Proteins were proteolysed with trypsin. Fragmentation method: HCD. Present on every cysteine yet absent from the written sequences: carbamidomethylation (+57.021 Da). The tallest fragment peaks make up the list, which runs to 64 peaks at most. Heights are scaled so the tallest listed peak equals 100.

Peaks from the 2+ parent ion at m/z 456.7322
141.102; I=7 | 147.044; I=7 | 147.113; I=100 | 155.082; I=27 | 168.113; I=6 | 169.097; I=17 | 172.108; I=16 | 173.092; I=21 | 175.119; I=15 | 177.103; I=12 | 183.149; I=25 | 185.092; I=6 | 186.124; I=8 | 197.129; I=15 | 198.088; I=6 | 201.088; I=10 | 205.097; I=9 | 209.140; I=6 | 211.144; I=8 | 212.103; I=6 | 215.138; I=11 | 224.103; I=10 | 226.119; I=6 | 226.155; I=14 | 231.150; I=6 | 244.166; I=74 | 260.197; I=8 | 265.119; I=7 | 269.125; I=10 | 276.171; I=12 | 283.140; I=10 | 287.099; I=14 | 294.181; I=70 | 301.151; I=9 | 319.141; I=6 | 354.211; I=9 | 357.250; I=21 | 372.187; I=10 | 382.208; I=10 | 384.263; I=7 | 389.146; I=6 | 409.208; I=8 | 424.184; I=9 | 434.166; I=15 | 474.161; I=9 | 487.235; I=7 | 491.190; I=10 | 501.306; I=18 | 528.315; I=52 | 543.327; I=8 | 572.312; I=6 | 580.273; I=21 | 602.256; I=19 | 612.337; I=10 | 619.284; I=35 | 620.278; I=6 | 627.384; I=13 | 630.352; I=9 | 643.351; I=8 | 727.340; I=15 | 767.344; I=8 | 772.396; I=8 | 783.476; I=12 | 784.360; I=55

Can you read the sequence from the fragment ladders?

The uncharged mass of the precursor at m/z 456.7322 (2+) is 911.450 Da.

y series | from C-terminus | start H2O + H+ (19.018):
y1 147.113: +128.095 = K
y2 294.181: +147.068 = F
y3 409.208: +115.027 = D
y5 580.273: +171.065 = a gap consistent with G + N
y6 727.340: +147.067 = F
y7 784.360: +57.020 = G
From the final y ion to the whole peptide (MH+): 128.10 = K

b fragments, read from the N-terminus, starting with one proton (1.007):
b2 186.124: +185.117 = a gap consistent with G + K
b(n) 619.284: +433.160 = a gap (residues unknown)
(MH+ - H2O) less the final b ion: 275.16 = a gap consistent with F + K

What the steps support is KGF[171.065 Da]DFK; they leave the rest open.

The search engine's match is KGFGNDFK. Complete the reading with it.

The gap of 171.065 is GN, calculated 171.064.
Its calculated mass is 911.450 Da, and the precursor gives 911.450.

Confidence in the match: 99%
Interpreted peaks:
y1: 147.113
y2: 294.181
y3: 409.208
y5: 580.273
y6: 727.340
y7: 784.360
b2: 186.124
b6: 619.284
y2-H2O: 276.171
b2-H2O: 168.113
b2-NH3: 169.097
b5-NH3: 487.235
b6-NH3: 602.256
int. GND: 287.099
int. FGN: 319.141
int. FGND: 434.166